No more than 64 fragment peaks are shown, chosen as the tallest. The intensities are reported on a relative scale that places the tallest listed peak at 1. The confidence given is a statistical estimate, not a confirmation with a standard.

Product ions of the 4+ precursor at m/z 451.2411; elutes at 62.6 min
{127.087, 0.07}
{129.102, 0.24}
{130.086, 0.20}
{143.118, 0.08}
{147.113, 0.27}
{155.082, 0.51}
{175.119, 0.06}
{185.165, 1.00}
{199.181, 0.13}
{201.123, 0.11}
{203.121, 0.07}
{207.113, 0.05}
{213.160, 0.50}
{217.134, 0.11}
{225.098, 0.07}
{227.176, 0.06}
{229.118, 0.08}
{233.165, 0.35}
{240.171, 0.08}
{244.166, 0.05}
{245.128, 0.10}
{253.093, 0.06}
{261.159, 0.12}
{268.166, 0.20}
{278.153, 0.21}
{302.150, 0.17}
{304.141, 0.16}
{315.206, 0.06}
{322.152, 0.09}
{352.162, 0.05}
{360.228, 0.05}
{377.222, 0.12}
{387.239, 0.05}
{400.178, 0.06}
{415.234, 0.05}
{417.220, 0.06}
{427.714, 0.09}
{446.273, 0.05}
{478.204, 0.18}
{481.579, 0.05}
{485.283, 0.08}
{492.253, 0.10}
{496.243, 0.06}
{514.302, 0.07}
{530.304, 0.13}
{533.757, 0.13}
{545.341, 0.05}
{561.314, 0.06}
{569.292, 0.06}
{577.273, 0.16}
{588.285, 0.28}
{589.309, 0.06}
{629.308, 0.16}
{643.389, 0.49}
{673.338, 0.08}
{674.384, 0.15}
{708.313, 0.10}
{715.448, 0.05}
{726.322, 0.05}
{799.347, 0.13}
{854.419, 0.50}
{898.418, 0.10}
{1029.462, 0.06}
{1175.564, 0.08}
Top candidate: VIFPGLPSHPQHDVMK
Assignment confidence: almost certain, 99%
Not ruled out: none
PTMs: none; Precursor error: +0.4 ppm; Matched intensity: 72%; Backbone bonds with an ion: 12 of 15; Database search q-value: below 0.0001; From protein: Cystathionine gamma-lyase (cth, A0A8C4GTD9)
Annotation: int PG-CO at 127.09, y1-H2O at 129.10, y1-NH3 at 130.09, y1 at 147.11, int PG at 155.08, a2 at 185.17, b2 at 213.16, int FP-CO at 217.13, int SH at 225.10, int IF-CO at 233.17, int FP at 245.13, int HD at 253.09, int IF at 261.16, int PGL at 268.17, y2 at 278.15, int FPG at 302.15, int PSH-H2O at 304.14, int PSH at 322.15, int HDV at 352.16, b3 at 360.23, y3 at 377.22, int IFPG at 415.23, y7²⁺ at 427.71, int PQHD at 478.20, y13³⁺ at 481.58, y4 at 492.25, y8²⁺ at 496.24, b5 at 514.30, int PQHDV at 577.27, y10²⁺ at 588.29, int PGLPSH at 589.31, y5 at 629.31, y12²⁺ at 673.34, int PQHDVM at 708.31, y7 at 854.42, y10 at 1175.56

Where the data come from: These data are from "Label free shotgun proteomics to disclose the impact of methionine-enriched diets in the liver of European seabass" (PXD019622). Sample species: Dicentrarchus labrax. The protease here was trypsin. Measurements were performed with Q Exactive as the instrument.